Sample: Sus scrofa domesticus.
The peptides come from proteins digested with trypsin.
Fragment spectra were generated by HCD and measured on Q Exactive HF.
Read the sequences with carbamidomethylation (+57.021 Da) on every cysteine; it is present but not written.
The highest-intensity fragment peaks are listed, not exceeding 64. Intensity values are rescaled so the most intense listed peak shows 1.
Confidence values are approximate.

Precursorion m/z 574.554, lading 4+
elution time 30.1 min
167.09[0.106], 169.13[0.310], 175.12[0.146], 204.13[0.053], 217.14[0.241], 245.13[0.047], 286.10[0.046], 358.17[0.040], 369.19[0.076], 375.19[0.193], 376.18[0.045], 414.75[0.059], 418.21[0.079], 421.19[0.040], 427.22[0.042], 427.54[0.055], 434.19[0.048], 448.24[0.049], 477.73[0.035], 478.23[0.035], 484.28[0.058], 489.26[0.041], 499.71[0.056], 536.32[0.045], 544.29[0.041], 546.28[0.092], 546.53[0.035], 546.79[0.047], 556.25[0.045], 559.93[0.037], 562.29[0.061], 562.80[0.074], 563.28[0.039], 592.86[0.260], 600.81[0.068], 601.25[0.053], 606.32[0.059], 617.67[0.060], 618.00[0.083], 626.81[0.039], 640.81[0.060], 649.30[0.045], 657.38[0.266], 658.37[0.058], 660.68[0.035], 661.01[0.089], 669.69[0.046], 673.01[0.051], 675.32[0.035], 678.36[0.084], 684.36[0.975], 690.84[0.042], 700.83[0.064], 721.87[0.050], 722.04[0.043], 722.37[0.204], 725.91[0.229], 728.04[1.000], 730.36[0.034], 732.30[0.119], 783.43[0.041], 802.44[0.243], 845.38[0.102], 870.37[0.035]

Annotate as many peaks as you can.
y1 at 175.12; y5 at 606.32; y7 at 802.44; y9(2+) at 536.32; y10(2+) at 592.86; y11(2+) at 657.38; y12(2+) at 725.91; y12(3+) at 484.28; y13(2+) at 783.43; y15(3+) at 617.67; y16(3+) at 660.68; y17(3+) at 684.36; y18(3+) at 728.04; b2 at 245.13; b6 at 730.36; b7 at 845.38; b9(2+) at 556.25; a2 at 217.14; y15(3+) M+1 at 618.00

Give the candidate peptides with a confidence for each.
IMAEREDHELLRPVTTTQR (prob. 99%)

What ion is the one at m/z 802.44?
Ion: y7. m/z: 802.44. Corresponds to the last 7 residues (PVTTTQR), charge 1+.